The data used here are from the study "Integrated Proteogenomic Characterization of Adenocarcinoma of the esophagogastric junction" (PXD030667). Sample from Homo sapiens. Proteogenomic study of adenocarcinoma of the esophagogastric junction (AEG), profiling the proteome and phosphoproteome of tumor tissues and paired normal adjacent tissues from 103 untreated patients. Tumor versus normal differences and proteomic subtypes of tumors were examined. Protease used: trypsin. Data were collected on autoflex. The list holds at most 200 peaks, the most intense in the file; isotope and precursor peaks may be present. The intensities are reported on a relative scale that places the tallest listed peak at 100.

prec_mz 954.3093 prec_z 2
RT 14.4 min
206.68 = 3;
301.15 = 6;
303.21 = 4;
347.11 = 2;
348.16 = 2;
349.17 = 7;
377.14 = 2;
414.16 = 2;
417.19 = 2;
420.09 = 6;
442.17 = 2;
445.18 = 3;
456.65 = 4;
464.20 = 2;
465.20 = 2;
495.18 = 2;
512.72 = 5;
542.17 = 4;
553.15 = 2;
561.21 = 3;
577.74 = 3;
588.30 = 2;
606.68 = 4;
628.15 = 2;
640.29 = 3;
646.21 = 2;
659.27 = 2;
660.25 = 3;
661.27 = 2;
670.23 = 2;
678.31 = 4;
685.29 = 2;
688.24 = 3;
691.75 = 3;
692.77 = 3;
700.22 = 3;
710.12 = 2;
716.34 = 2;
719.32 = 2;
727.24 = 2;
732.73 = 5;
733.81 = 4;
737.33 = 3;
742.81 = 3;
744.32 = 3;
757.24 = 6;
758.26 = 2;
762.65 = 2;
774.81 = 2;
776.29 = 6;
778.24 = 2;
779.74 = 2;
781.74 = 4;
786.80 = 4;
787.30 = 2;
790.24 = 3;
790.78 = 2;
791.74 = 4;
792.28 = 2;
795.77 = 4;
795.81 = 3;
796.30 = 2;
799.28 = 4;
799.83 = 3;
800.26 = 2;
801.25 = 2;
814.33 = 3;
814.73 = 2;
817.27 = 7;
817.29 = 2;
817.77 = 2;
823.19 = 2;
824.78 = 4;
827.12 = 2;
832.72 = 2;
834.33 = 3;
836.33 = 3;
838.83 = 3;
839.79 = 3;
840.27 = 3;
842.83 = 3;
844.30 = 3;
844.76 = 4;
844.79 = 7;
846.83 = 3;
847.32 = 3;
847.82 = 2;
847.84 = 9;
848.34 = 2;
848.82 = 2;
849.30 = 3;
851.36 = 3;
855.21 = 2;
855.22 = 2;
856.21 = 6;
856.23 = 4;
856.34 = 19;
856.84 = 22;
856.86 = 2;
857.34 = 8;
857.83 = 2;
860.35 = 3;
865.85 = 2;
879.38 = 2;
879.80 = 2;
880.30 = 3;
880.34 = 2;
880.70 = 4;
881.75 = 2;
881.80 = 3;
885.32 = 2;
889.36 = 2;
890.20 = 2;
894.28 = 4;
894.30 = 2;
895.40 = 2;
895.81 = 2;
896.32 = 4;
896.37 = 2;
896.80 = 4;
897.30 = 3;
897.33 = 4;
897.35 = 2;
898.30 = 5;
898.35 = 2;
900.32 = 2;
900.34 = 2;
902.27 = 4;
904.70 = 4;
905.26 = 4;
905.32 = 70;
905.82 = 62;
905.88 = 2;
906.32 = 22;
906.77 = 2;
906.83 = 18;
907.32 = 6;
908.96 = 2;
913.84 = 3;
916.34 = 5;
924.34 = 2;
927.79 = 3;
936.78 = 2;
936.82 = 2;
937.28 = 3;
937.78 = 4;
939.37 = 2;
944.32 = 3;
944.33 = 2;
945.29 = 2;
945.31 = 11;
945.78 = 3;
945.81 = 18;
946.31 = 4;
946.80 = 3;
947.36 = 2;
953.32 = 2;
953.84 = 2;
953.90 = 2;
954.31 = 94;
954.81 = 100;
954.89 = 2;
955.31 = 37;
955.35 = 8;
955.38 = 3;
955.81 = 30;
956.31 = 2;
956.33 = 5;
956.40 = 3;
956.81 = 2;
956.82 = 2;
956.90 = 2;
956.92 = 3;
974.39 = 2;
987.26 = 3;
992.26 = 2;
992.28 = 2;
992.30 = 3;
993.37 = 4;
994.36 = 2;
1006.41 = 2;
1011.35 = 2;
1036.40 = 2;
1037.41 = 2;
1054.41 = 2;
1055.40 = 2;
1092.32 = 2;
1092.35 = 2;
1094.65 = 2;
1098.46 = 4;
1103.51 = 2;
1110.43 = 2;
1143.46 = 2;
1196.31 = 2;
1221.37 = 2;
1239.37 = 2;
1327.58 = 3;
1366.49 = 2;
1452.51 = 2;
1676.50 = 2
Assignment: NDVDDEEVHGS(ph)S(ph)DDSK 75%; else NDVDDEEVHGSS(ph)DDS(ph)K 10%; else NDVDDEEVHGS(ph)SDDS(ph)K 10%
The fragments leave the site open.
Protein match: Centromere protein C (CENPC, Q03188)
Protein's organism: Homo sapiens
Peak identities (first sequence):
301.15 → a3
349.17 → y3
464.20 → y4
542.17 → b5-NH3
670.23 → b6-H2O
688.24 → b6
700.22 → y6-H3PO4
732.73 → y12++
757.24 → y7-H3PO4
781.74 → y13-NH3++
790.24 → y13++
790.78 → y14-H3PO4++
799.28 → b7-H2O
800.26 → b7-NH3
817.27 → b7
839.79 → y14++
855.21 → y7
894.28 → y8-H3PO4
905.32 → precursor-H3PO4++
905.82 → precursor-H3PO4++ M+1
906.32 → precursor-H3PO4++ M+2
906.83 → precursor-H3PO4++ M+3
916.34 → b8
945.31 → precursor-H2O++
945.81 → precursor-NH3++
946.31 → precursor-NH3++ M+1
946.80 → precursor-NH3++ M+2
954.31 → precursor++
954.81 → precursor++ M+1
955.31 → precursor++ M+2
955.81 → precursor++ M+3
992.26 → y8
993.37 → y9-H3PO4
1036.40 → b9-NH3
1110.43 → b10
1366.49 → y12-H3PO4